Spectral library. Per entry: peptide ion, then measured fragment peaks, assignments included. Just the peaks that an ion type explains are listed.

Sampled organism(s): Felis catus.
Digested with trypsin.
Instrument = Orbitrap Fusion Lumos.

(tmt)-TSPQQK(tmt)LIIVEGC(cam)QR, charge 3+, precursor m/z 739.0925
[
101.071:9 <imm(Q)>
175.118:25 <y1>
230.170:91 <whole tag>
303.223:16 <a1>
331.218:26 <b1>
418.250:32 <b2>
520.229:54 <y4>
564.842:57 <b6^2+>
621.385:85 <b7^2+>
677.926:100 <b8^2+>
733.087:18 <precursor-H2O^3+>
734.467:46 <b9^2+>
748.341:42 <y6>
784.001:31 <b10^2+>
848.523:51 <b11^2+>
861.423:66 <y7>
899.513:72 <y13^2+>
943.035:50 <y14^2+>
974.507:32 <y8>
1087.596:31 <y9>
]
Chance of being right: 99%

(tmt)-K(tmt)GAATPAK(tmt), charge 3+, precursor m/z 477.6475
[
230.170:75 <whole tag>
272.686:14 <y3^2+>
294.217:7 <b1^2+>
322.729:11 <b2^2+>
358.247:46 <b3^2+>
376.276:44 <y1>
393.766:51 <b4^2+>
444.290:58 <b5^2+>
447.313:33 <y2>
471.645:14 <precursor-H2O^3+>
528.336:11 <b7^2+>
544.366:100 <y3>
645.413:21 <y4>
716.451:14 <y5>
786.524:18 <b4>
844.508:12 <y7>
887.570:21 <b5>
]
Chance of being right: 99%

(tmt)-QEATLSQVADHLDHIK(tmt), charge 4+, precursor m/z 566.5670
[
101.071:8 <imm(Q)>
110.071:13 <imm(H)>
216.098:14 <internal SQ>
230.170:15 <whole tag>
251.150:6 <internal HL>
253.093:7 <internal DH>
324.130:11 <internal ADH>
358.229:13 <b1>
366.178:7 <internal DHL>
376.276:51 <y1>
427.770:5 <y5^2+>
487.272:40 <b2>
489.360:32 <y2>
496.299:46 <y6^2+>
530.314:6 <a3>
553.812:19 <y7^2+>
558.309:50 <b3>
580.325:9 <y8-H2O^2+>
589.331:59 <y8^2+>
626.419:38 <y3>
629.859:9 <y9-H2O^2+>
631.363:9 <a4>
638.865:61 <y9^2+>
641.346:48 <b4-H2O>
659.357:100 <b4>
693.889:11 <y10-H2O^2+>
694.382:33 <y10-NH3^2+>
702.895:7 <y10^2+>
737.405:9 <y11-H2O^2+>
741.446:38 <y4>
744.447:7 <a5>
746.410:53 <y11^2+>
754.428:9 <b5-H2O>
772.440:33 <b5>
802.951:10 <y12^2+>
819.419:7 <b13^2+>
841.462:16 <b6-H2O>
854.529:21 <y5>
859.473:14 <b6>
969.524:5 <b7-H2O>
987.531:8 <b7>
991.589:6 <y6>
1106.617:6 <y7>
1177.647:7 <y8>
]
Chance of being right: 99%

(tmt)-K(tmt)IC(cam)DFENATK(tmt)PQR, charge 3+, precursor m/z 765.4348
[
112.087:6 <imm(R-NH3)>
175.118:31 <y1>
226.118:11 <internal PQ>
230.169:64 <whole tag>
383.204:23 <y3-NH3>
400.230:38 <y3>
465.290:14 <y6^2+>
488.288:100 <b4^2+>
522.312:29 <y7^2+>
587.428:19 <b1>
626.344:25 <b6^2+>
660.367:76 <y9^2+>
683.364:40 <b7^2+>
759.436:21 <precursor-H2O^3+>
759.757:90 <precursor-NH3^3+>
854.438:15 <y12^2+>
948.037:37 <b10^2+>
975.568:71 <b4>
1043.609:18 <y7>
1251.675:16 <b6>
1319.718:28 <y9>
1594.762:13 <y11>
]
Chance of being right: 99%

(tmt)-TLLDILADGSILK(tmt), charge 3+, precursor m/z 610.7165
[
230.170:43 <whole tag>
376.276:95 <y1>
489.360:92 <y2>
602.443:21 <y3>
672.413:100 <b4>
746.497:10 <y5>
785.497:100 <b5>
861.522:16 <y6>
898.582:16 <b6>
1210.689:32 <b10-H2O>
]
Chance of being right: 99%